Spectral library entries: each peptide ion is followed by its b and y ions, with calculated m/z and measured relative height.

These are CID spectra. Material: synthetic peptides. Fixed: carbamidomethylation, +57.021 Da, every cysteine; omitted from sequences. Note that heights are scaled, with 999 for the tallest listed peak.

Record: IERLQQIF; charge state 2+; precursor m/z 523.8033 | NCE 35
166.086 60 "y1"
243.134 30 "b2"
279.170 100 "y2"
384.722 210 "b6^2"
399.235 30 "b3"
407.229 60 "y3"
441.264 999 "b7^2"
467.261 50 "y7^2"
512.319 40 "b4"
640.378 140 "b5"
648.372 20 "y5"
768.436 280 "b6"
804.473 40 "y6"
881.520 160 "b7"

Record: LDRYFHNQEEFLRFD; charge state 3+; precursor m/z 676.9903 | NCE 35
229.118 20 "b2"
275.653 10 "y4^2"
281.113 70 "y2"
349.187 10 "y5^2"
385.219 100 "b3"
413.708 20 "y6^2"
416.709 689 "b6^2"
437.214 260 "y3"
473.730 729 "b7^2"
478.230 20 "y7^2"
537.759 649 "b8^2"
542.259 50 "y8^2"
548.283 90 "b4"
550.298 390 "y4"
599.280 170 "y9^2"
602.281 719 "b9^2"
666.802 290 "b10^2"
667.810 609 "y10^2"
695.351 460 "b5"
697.367 829 "y5"
740.336 320 "b11^2"
741.344 140 "y11^2"
796.878 140 "b12^2"
822.876 70 "y12^2"
826.409 999 "y6"
832.410 959 "b6"
874.929 190 "b13^2"
900.926 50 "y13^2"
946.453 170 "b7"
948.463 100 "b14^2"
955.452 959 "y7"
958.440 100 "y14^2"
1074.512 10 "b8"
1083.510 280 "y8"
1197.553 260 "y9"

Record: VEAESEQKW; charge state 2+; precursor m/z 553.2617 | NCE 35
205.097 80 "y1"
229.118 390 "b2"
300.155 110 "b3"
333.192 140 "y2"
429.198 110 "b4"
439.206 50 "y7^2"
451.217 20 "b8^2"
461.251 100 "y3"
503.727 30 "y8^2"
516.230 20 "b5"
590.293 80 "y4"
645.273 80 "b6"
677.325 360 "y5"
773.331 150 "b7"
806.368 200 "y6"
877.405 999 "y7"
901.426 370 "b8"
1006.448 70 "y8"